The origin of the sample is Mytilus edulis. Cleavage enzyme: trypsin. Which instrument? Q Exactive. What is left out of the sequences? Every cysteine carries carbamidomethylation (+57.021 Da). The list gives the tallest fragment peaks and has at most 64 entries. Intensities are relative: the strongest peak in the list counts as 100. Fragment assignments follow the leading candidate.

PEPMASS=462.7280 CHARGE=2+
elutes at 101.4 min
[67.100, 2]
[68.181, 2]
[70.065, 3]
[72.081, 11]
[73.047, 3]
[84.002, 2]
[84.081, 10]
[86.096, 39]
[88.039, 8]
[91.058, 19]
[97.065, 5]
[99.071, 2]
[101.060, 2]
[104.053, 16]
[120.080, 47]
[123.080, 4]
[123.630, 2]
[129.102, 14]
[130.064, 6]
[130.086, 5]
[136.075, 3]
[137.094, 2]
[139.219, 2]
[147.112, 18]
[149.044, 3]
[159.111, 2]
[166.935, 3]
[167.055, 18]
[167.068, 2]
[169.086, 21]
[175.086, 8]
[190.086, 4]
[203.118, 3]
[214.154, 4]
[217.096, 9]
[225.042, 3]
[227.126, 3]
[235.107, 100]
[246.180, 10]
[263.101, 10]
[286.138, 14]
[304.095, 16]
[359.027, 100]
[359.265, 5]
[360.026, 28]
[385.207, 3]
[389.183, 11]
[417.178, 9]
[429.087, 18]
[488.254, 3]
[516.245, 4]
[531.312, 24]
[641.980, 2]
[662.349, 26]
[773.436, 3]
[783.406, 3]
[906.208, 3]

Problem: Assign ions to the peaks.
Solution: 147.112: y(1) | 246.180: y(2) | 359.265: y(3) | 531.312: y(5) | 662.349: y(6) | 263.101: b(2) | 129.102: y(1)-H2O | 130.086: y(1)-NH3 | 88.039: a(1) | 235.107: a(2) | 286.138: internal GDL | 304.095: internal MGD | 385.207: internal GDLV | 417.178: internal MGDL | 72.081: imm V | 84.081: imm K-NH3 | 86.096: imm L/I | 104.053: imm M | 120.080: imm F

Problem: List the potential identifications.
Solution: DFMGDLVK - confident

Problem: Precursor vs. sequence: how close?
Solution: Since the calculated m/z is 462.7284, the error works out to -0.9 ppm.

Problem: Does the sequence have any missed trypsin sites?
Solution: None.

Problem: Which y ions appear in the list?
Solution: y1, y2, y3, y5 and y6.